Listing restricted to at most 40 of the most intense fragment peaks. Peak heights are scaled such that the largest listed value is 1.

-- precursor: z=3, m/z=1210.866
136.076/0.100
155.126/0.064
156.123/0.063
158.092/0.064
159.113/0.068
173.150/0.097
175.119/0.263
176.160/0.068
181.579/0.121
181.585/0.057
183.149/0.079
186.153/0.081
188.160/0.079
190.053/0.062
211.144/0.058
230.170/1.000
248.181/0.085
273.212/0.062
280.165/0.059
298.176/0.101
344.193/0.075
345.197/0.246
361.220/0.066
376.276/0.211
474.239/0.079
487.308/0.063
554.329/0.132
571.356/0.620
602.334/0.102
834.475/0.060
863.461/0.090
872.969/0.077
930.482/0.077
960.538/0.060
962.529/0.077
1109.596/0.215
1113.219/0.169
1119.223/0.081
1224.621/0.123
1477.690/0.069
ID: (+229.16)-DEK(+229.16)EES(+79.97)NK(+229.16)DDS(+79.97)S(+79.97)DDFVYEPLSVR
Conf.: highly likely
Share of listed intensity explained: 70%
Bonds covered: 10 of 22
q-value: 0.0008
Species: Plasmodium falciparum
Precursor neutral mass: 3629.576 Da
Stretches of unproven order: K3-E4, E5-D13, Y17-E18, P19-L20, S21-V22
Interpreted peaks: 175.12 [y1] | 361.22 [y3] | 571.36 [y5] | 863.46 [y7] | 962.53 [y8] | 1109.60 [y9] | 1224.62 [y10] | 345.20 [b1] | 474.24 [b2] | 960.54 [b4] | 158.09 [y1-NH3] | 344.19 [y3-NH3] | 554.33 [y5-NH3] | 872.97 [b9-H3PO4++] | 930.48 [b10-H3PO4++] | 183.15 [PL-CO internal] | 211.14 [PL internal] | 280.17 [PLS-H2O internal] | 298.18 [PLS internal] | 487.31 [EK(+229.16) internal] | 136.08 [immonium Y] | 230.17 [cleaved tag]

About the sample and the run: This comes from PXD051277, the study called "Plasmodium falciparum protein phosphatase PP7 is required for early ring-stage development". The sample derives from Plasmodium falciparum 3D7. The sample: strain: 3D7 DiCre PP7-HA:loxP; material: schizonts (saponin-lysed parasite pellet); medium: RPMI 1640 with Albumax II in human erythrocytes; extract: SMOAC phosphopeptide enrichment, basic reversed-phase fractionation; tmt channels: vehicle (DMSO) vs rapamycin-induced PP7 disruption, 5 each; fraction: fraction 4. The protease used was trypsin. Spectra were acquired by HCD fragmentation; the instrument was Orbitrap Eclipse.